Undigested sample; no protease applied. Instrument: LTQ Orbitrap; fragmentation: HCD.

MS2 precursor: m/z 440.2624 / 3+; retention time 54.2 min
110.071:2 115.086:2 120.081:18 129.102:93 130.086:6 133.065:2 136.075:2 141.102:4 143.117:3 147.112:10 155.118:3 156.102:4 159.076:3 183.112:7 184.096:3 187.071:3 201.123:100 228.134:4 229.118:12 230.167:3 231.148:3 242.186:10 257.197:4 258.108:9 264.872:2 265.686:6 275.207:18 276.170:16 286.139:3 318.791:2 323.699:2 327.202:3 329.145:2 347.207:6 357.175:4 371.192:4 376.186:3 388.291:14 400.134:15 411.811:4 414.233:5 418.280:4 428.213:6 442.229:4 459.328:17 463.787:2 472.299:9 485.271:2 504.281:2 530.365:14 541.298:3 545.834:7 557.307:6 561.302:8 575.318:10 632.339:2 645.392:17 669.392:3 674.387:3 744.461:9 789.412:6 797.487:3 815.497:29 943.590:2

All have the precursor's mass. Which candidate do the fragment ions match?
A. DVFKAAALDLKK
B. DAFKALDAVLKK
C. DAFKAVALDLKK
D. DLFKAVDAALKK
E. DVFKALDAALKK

D, i.e. DLFKAVDAALKK. b and y ions that find a matching peak: 5 for A, 4 for B, 5 for C, 19 for D and 11 for E.

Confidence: almost certain, 99%
Ion assignments: imm F (120.081); y1-H2O (129.102); y1-NH3 (130.086); y1 (147.112); internal DA-CO (159.076); internal DA (187.071); a2 (201.123); b2 (229.118); y4^2 (230.167); internal LK (242.186); y2-H2O (257.197); internal DAA (258.108); y5^2 (265.686); y2 (275.207); internal FK (276.170); internal AVD (286.139); internal FKA (347.207); internal AVDA (357.175); internal DAAL (371.192); b3 (376.186); y3 (388.291); internal KAVD (414.233); y4 (459.328); y9-NH3^2 (463.787); y9^2 (472.299); b4 (504.281); y5 (530.365); y10^2 (545.834); b5-H2O (557.307); b5 (575.318); y6 (645.392); b6 (674.387); y7 (744.461); b7 (789.412); y8-H2O (797.487); y8 (815.497); y9 (943.590)